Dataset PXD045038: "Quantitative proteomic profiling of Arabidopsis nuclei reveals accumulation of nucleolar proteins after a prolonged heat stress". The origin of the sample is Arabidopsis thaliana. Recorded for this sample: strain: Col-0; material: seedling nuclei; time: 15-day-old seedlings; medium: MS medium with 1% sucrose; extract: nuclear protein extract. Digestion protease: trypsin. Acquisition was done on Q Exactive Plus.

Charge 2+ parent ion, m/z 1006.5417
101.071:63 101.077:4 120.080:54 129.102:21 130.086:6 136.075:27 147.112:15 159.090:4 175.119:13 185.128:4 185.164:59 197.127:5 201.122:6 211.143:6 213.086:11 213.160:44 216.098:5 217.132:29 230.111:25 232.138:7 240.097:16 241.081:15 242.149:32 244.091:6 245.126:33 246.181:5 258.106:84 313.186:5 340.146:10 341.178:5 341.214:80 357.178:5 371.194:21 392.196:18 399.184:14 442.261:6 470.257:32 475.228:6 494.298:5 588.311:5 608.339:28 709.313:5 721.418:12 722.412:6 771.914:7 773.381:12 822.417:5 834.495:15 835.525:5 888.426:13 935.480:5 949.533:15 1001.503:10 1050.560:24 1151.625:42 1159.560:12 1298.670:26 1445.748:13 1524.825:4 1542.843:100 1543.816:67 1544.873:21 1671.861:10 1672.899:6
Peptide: VLQEPFFTTDLLNTFVK, probability 99%
PTMs: none
Elemental formula: C96H146N20O27
Precursor mass error: +1.1 ppm
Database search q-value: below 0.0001
Residues the ladder does not order: V1-L2, T14-F15
Peak labels: Q immonium (101.071), F immonium (120.080), y1-18 (129.102), y1-17 (130.086), y1 (147.112), a2 (185.164), b2 (213.160), int. NT (216.098), int. PF-28 (217.132), int. QE-28 (230.111), int. QE-18 (240.097), int. LQ (242.149), int. PF (245.126), y2 (246.181), int. QE (258.106), b3 (341.214), int. LQE (371.194), int. PFF (392.196), a4 (442.261), b4 (470.257), y4 (494.298), y5 (608.339), int. PFFTTD (709.313), y6 (721.418), y13^2 (771.914), y7 (834.495), y8 (949.533), y10 (1151.625), y12 (1445.748), y13-18 (1524.825), y13 (1542.843), y14 (1671.861)